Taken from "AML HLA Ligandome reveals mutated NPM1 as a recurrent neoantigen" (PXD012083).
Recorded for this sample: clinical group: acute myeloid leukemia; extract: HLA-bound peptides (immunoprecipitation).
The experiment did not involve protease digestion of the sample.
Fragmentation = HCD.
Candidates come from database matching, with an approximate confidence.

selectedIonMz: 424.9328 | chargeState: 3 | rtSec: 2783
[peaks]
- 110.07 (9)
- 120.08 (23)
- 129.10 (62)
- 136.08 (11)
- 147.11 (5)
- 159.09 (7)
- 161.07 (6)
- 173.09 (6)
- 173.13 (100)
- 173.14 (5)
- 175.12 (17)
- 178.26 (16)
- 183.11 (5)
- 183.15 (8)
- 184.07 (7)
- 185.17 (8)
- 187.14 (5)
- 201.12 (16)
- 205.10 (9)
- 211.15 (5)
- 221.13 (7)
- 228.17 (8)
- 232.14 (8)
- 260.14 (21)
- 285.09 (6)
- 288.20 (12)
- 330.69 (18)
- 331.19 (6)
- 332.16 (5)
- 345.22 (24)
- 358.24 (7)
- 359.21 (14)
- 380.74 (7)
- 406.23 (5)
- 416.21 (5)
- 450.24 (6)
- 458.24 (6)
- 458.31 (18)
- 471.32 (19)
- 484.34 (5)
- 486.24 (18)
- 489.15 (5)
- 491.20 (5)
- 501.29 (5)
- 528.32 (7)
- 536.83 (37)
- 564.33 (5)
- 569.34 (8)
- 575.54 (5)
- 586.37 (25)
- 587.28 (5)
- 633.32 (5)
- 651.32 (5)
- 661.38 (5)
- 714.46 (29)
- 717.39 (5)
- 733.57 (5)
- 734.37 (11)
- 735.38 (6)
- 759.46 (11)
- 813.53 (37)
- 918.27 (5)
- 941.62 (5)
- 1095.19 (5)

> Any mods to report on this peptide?
No, nothing to report.

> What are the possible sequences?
{"TVMKVKQILGR": 0.99}

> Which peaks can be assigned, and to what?
175.12 -> y1 | 232.14 -> y2 | 345.22 -> y3 | 458.31 -> y4 | 586.37 -> y5 | 714.46 -> y6 | 813.53 -> y7 | 941.62 -> y8 | 471.32 -> y8^2+ | 536.83 -> y9^2+ | 201.12 -> b2 | 332.16 -> b3 | 569.34 -> y5-17 | 528.32 -> y9-17^2+ | 183.11 -> b2-18 | 173.13 -> a2 | 228.17 -> int(KV) | 260.14 -> int(MK) | 359.21 -> int(VMK)